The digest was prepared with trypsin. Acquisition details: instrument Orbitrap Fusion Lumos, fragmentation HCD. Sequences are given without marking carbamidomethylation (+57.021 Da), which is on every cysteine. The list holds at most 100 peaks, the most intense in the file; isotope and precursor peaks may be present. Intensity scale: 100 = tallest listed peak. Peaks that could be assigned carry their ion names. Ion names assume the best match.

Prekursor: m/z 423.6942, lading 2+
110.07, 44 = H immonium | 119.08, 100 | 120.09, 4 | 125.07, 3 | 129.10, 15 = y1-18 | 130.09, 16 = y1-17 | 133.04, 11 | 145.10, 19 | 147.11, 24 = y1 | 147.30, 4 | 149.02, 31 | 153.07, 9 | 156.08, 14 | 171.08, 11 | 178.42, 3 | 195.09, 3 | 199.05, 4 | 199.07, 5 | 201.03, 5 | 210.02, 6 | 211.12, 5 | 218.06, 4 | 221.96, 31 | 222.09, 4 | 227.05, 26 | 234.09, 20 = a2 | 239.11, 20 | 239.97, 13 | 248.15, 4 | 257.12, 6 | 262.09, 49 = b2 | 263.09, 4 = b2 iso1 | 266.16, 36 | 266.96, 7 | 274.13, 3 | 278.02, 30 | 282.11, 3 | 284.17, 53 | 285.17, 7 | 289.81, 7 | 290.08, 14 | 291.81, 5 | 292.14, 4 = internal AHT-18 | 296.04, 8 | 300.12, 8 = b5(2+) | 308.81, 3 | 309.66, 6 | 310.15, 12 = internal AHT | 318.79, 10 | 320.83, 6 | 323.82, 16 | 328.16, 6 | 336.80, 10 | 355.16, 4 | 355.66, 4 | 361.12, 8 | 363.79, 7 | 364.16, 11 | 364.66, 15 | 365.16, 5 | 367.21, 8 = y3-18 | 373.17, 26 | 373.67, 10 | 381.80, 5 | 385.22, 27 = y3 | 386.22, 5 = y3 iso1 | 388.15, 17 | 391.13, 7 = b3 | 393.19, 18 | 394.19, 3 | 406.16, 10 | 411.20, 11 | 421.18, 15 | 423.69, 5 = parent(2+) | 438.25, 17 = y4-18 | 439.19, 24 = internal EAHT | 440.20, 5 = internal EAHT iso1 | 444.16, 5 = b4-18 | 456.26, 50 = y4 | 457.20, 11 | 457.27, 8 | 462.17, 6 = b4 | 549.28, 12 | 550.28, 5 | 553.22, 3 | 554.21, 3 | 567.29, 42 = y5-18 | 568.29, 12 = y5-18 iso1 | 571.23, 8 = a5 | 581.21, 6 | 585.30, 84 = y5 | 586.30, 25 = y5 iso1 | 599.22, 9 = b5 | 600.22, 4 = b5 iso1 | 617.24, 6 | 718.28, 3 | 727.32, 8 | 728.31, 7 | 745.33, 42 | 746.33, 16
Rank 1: M(+15.99)NEAHTK 75%
Measured neutral mass: 845.374 Da